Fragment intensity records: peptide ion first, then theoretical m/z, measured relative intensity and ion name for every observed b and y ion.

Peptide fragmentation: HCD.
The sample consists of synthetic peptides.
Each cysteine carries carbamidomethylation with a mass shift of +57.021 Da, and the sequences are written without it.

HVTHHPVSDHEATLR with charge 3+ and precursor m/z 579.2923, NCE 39
175.119 38 y1
237.135 62 b2
306.654 29 b5++
338.182 20 b3
355.180 7 b6++
363.698 24 y6++
460.288 31 y4
464.728 18 y8++
475.241 36 b4
514.262 13 y9++
562.788 49 y10++
589.330 33 y5
612.300 31 b5
631.318 13 y11++
726.389 64 y6
750.371 13 y13++
841.416 13 y7
928.448 67 y8
1027.517 22 y9
1124.569 100 y10

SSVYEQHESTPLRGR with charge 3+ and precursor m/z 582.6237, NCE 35
175.071 14 b2
175.119 3 y1
232.140 4 y2
274.140 6 b3
299.693 3 y5++
350.217 2 y6++
393.733 10 y7++
458.254 13 y8++
524.223 1 b9++
526.783 34 y9++
590.813 33 y10++
598.378 4 y5
655.334 52 y11++
699.426 1 y6
736.866 100 y12++
786.400 22 y13++
829.916 5 y14++
915.501 2 y8

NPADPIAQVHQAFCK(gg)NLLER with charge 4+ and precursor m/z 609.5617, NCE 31
175.119 20 y1
212.103 32 b2
283.140 13 b3
304.162 20 y2
398.167 23 b4
417.246 67 y3
443.759 5 y6++
495.220 3 b5
523.774 11 y7++
530.330 39 y4
543.616 4 y12+++
586.296 14 b11++
597.308 10 y8++
597.958 4 b15+++
609.981 26 y14+++
621.815 4 b12++
644.373 47 y5
647.676 14 y15+++
679.341 4 b7
680.027 100 y16+++
718.369 23 y17+++
742.048 5 y18+++
765.386 26 y11++
774.399 7 y19+++
814.920 18 y12++
878.949 11 y13++
886.510 10 y6
906.468 12 b9
914.468 54 y14++
971.010 17 y15++
1019.536 14 y16++
1046.541 8 y7

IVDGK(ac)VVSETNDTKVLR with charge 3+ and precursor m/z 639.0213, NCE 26
175.119 4 y1
213.160 18 b2
288.203 2 y2
308.711 2 y5++
328.187 5 b3
387.271 2 y3
473.769 3 y8++
515.366 2 y4
538.291 2 y9++
555.314 4 b5
581.807 16 y10++
616.414 3 y5
631.341 28 y11++
654.382 2 b6
680.875 29 y12++
731.441 1 y6
765.928 6 y13++
794.439 21 y14++
845.484 3 y7
851.952 100 y15++
901.486 18 y16++
946.532 5 y8
1075.574 3 y9
1162.606 13 y10
1261.675 9 y11
1360.743 3 y12

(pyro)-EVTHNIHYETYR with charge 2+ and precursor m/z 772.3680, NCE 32
175.119 18 y1
338.182 6 y2
434.701 3 y6++
439.230 18 y3
449.214 29 b4
548.265 7 y8++
553.257 4 b9++
563.257 73 b5
568.273 20 y4
603.781 2 b10++
616.794 34 y9++
667.318 21 y10++
676.341 32 b6
731.336 44 y5
813.400 15 b7
868.395 100 y6
976.464 6 b8
981.479 40 y7
1095.522 54 y8
1105.506 8 b9
1232.581 6 y9

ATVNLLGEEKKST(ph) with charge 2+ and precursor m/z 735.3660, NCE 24
173.092 8 b2
287.064 14 y2
386.203 20 b4
415.159 16 y3
499.287 35 b5
542.768 5 y9++
543.254 15 y4
592.338 13 b11++
599.789 38 y10++
612.372 17 b6
635.854 43 b12++
649.324 43 y11++
672.296 17 y5
699.847 12 y12++
798.436 7 b8
801.339 9 y6
858.360 100 y7
927.478 20 b9
971.445 76 y8
1055.573 5 b10
1084.529 22 y9
1183.668 15 b11
1198.572 17 y10

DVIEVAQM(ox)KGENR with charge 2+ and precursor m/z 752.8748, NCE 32
175.119 13 y1
215.103 87 b2
289.162 26 y2
328.187 66 b3
418.204 9 y3
439.711 2 y7++
457.229 100 b4
475.226 81 y4
524.764 32 y9++
556.298 28 b5
589.285 32 y10++
603.321 34 y5
627.335 13 b6
645.827 51 y11++
695.361 11 y12++
750.356 30 y6
755.393 2 b7
878.415 40 y7
949.452 92 y8
1048.520 45 y9
1177.563 40 y10
1216.588 4 b11
1290.647 9 y11

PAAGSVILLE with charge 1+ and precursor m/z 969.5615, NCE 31
148.060 13 y1
169.097 22 b2
240.134 24 b3
261.145 7 y2
297.156 48 b4
384.188 46 b5
483.256 98 b6
596.340 100 b7
709.424 49 b8
822.508 8 b9